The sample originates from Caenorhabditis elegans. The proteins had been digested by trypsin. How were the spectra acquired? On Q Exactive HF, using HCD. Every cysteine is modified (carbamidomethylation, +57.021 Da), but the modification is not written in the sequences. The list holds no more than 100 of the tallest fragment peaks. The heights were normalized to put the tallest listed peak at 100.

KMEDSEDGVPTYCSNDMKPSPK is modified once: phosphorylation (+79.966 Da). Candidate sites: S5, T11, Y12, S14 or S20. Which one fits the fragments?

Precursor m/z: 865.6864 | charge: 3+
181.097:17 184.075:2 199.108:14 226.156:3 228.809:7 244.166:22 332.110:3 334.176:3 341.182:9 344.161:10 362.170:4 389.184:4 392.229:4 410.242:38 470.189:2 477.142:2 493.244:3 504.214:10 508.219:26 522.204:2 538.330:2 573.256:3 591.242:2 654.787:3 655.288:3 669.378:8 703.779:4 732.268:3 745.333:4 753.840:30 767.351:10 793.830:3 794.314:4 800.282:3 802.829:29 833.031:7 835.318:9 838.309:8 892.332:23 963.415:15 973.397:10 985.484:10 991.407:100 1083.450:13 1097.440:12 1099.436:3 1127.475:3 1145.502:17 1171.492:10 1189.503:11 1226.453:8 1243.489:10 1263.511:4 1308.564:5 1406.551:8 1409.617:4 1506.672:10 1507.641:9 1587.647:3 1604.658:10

The modification must be on S20, not on S14, to fit y4 at 508.219 and y6 at 767.351. Ion(s) y4 at 508.219, y9 at 1083.450 and y10 at 1243.489: match for S20, no match for Y12. Supporting ion data: y4 at 508.219, y9 at 1083.450 and b11 at 1189.503. Fit: S20, not T11. Result: site S20, KMEDSEDGVPTYCSNDMKPS[Phospho]PK.

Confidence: very strong, 99%
Assigned peaks: 244.166: y2, 508.219: y4, 767.351: y6, 1083.450: y9, 1243.489: y10, 1406.551: y11, 703.779: y11^2+, 1604.658: y13, 802.829: y13^2+, 389.184: b3, 504.214: b4, 591.242: b5, 835.318: b7, 892.332: b8, 991.407: b9, 1189.503: b11, 226.156: y2-18, 410.242: y4-98, 538.330: y5-98, 669.378: y6-98, 985.484: y9-98, 493.244: y9-98^2+, 1145.502: y10-98, 1226.453: y10-17, 573.256: y10-98^2+, 1308.564: y11-98, 654.787: y11-98^2+, 1409.617: y12-98, 1506.672: y13-98, 1587.647: y13-17, 753.840: y13-98^2+, 793.830: y13-18^2+, 794.314: y13-17^2+, 973.397: b9-18, 1171.492: b11-18, 1127.475: b20-98^2+, 963.415: a9, 833.031: precursor-98^3+, 181.097: internal PT-18, 199.108: internal PT, 332.110: internal EDS, 344.161: internal PTY-18, 362.170: internal PTY, 477.142: internal CSND, 522.204: internal PTYC, 655.288: y11-98^2+ iso1